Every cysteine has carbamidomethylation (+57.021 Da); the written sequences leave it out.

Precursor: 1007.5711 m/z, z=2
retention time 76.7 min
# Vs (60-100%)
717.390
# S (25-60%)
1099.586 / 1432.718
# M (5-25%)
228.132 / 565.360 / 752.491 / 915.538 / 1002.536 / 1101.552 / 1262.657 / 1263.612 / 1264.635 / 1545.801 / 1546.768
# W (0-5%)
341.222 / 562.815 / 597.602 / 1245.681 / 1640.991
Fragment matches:
y7: 717.390
y10 +AVD: 1002.536
y11 +P: 1099.586
y12 +Y: 1262.657
y14 +GI: 1432.718
y15 +L: 1545.801
b7: 752.491
b5-17: 565.360
int. VQ: 228.132
Possible sequences: {"KLVQLGIYPAVDPLASSSR": 0.90}
Modified residues: none; Theoretical neutral mass: 2013.1259 Da; Mass error: +0.9 ppm; Explained intensity: 78%; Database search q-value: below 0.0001; Protein match: ATP synthase subunit beta (atpD, Q97PT6); Neutral mass: 2013.128 Da

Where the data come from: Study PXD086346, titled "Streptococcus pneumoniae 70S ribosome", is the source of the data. This one is from Streptococcus pneumoniae TIGR4. Purified 70S ribosomes were lysed in LDS buffer with nuclease. 20 µg of protein was run partway into a 10% Bis-Tris gel and Coomassie stained. Each lane was cut into three slices and digested with trypsin. LC-MS/MS on a Q Exactive HF. Recorded for this sample: strain: TIGR4; material: purified 70S ribosome; genotype: wild type; extract: in-gel trypsin digest, three gel slices. Digestion was done with trypsin. These spectra were measured on Q Exactive HF.